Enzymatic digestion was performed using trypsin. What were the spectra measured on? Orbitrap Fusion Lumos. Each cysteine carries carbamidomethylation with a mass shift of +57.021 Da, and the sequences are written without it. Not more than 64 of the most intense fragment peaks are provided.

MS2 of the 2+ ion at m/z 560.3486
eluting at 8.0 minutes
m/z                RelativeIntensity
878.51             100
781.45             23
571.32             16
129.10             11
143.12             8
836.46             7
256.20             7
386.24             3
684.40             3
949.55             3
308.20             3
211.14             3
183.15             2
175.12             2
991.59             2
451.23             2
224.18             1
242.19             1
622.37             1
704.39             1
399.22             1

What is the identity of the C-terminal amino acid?
Arginine (R).

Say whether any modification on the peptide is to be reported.
Nope.

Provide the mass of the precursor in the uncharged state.
1118.683 Da, obtained as 2 × (m/z − 1.00728).

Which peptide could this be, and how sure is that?
1) KLPPLPAVER [99%]

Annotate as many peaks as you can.
| m/z | ion |
|---|---|
| 175.12 | y1 |
| 183.15 | internal LP-28 |
| 211.14 | internal LP |
| 224.18 | b2-18 |
| 242.19 | b2 |
| 308.20 | internal LPP |
| 571.32 | y5 |
| 684.40 | y6 |
| 781.45 | y7 |
| 878.51 | y8 |
| 991.59 | y9 |

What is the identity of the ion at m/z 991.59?
You are looking at y9 at m/z 991.59, which corresponds to the last 9 residues (LPPLPAVER), charge 1+.

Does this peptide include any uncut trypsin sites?
Cleavage was missed after K1, for a total of 1.